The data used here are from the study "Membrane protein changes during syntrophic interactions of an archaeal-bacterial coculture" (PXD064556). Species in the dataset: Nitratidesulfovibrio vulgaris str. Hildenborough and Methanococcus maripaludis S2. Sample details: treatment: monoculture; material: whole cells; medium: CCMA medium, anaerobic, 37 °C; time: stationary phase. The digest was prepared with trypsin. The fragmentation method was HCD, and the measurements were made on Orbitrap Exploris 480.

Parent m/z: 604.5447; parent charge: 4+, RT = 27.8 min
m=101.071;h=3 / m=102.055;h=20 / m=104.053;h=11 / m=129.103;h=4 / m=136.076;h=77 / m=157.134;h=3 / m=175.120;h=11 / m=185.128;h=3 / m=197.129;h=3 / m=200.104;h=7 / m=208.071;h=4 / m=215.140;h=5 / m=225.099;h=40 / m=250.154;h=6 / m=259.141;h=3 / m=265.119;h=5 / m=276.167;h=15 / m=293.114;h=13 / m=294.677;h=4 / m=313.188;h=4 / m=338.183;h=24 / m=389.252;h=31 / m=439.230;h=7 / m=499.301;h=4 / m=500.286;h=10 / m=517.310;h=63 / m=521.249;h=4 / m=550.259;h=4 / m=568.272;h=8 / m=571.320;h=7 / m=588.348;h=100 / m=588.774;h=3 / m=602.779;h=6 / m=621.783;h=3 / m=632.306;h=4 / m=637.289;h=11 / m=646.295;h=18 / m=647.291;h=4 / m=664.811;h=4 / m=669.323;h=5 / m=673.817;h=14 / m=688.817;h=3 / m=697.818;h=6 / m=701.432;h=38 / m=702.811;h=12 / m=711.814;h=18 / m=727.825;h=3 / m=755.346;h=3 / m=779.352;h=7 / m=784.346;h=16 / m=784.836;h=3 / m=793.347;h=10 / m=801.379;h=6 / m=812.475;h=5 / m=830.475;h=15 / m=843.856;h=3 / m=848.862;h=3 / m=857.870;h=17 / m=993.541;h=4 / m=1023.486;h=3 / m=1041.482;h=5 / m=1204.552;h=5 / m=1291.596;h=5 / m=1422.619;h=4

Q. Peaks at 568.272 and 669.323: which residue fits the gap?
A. It works out to 101.051, which fits threonine (T) (residue mass 101.048).

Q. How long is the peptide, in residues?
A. Residues: 20.

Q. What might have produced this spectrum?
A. SHITETDKEYSMYEIAQITR
Reliability: 0.99
Other contenders: none found

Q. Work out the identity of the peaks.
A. 101.07: Imm-Q; 102.06: Imm-E; 104.05: Imm-M; 136.08: Imm-Y; 157.13: internal-IA-CO; 175.12: y(1); 185.13: internal-IA; 197.13: internal-IT-H2O; 200.10: internal-AQ; 215.14: internal-IT; 225.10: b(2); 250.15: y(4)-H2O^2; 259.14: y(2)-NH3; 265.12: internal-EY-CO; 276.17: y(2); 293.11: internal-EY; 294.68: y(5)^2; 313.19: internal-IAQ; 338.18: b(3); 389.25: y(3); 439.23: b(4); 499.30: y(4)-H2O; 500.29: y(4)-NH3; 517.31: y(4); 521.25: b(9)^2; 550.26: b(5)-H2O; 568.27: b(5); 571.32: y(5)-NH3; 588.35: y(5); 602.78: b(10)^2; 637.29: b(11)-H2O^2; 646.30: b(11)^2; 669.32: b(6); 701.43: y(6); 702.81: b(12)-H2O^2; 711.81: b(12)^2; 784.35: b(7); 784.84: b(13)-NH3^2; 793.35: b(13)^2; 830.48: y(7); 848.86: b(14)-H2O^2; 857.87: b(14)^2; 993.54: y(8); 1041.48: b(9); 1204.55: b(10); 1422.62: b(12)

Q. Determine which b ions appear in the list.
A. b2, b3, b4, b5, b6, b7, b9, b10, b11, b12, b13 and b14.